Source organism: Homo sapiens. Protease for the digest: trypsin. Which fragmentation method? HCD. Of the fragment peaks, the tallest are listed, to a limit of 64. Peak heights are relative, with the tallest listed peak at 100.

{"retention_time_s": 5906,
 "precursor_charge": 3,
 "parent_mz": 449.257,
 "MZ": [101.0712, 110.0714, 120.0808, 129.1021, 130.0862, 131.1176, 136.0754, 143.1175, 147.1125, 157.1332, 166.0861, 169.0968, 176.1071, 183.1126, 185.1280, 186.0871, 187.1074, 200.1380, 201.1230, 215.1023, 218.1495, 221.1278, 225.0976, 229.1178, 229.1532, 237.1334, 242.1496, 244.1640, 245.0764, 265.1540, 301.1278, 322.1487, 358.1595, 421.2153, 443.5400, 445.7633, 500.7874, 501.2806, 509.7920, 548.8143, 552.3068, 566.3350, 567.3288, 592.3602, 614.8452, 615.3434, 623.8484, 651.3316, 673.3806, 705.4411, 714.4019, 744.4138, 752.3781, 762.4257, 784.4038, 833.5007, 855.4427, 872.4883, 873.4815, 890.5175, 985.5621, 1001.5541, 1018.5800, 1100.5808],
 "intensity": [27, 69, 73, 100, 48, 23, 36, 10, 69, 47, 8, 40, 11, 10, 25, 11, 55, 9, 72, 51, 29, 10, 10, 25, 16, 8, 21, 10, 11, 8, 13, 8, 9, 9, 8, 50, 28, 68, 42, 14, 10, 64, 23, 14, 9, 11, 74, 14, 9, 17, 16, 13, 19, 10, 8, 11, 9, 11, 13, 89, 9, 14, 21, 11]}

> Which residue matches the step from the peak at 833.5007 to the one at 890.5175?
The gap equals 57.0168 and corresponds to glycine (G), which has a residue mass of 57.0215.

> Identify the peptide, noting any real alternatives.
VDLQGQLRFAAK
Posterior probability: 0.99

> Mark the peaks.
101.0712 (immonium Q) | 120.0808 (immonium F) | 129.1021 (y1-H2O) | 130.0862 (y1-NH3) | 147.1125 (y1) | 186.0871 (int. QG) | 187.1074 (a2) | 200.1380 (y2-H2O) | 201.1230 (y2-NH3) | 215.1023 (b2) | 218.1495 (y2) | 229.1178 (int. DL) | 242.1496 (int. LQ) | 445.7633 (y8^2) | 501.2806 (y9-NH3^2) | 509.7920 (y9^2) | 566.3350 (y10^2) | 592.3602 (y5) | 614.8452 (y11-H2O^2) | 615.3434 (y11-H2O^2+i) | 623.8484 (y11^2) | 673.3806 (parent^2) | 705.4411 (y6) | 833.5007 (y7) | 890.5175 (y8) | 1001.5541 (y9-NH3) | 1018.5800 (y9)

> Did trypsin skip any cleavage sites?
1 missed, following R8.

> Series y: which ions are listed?
y1, y2, y5, y6, y7, y8, y9, y10 and y11.

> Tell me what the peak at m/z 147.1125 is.
The peak at m/z 147.1125 belongs to y1, i.e. the last residue (K), charge 1+.

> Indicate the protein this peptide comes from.
Carnitine O-acetyltransferase (CRAT, P43155), residues 130 to 141.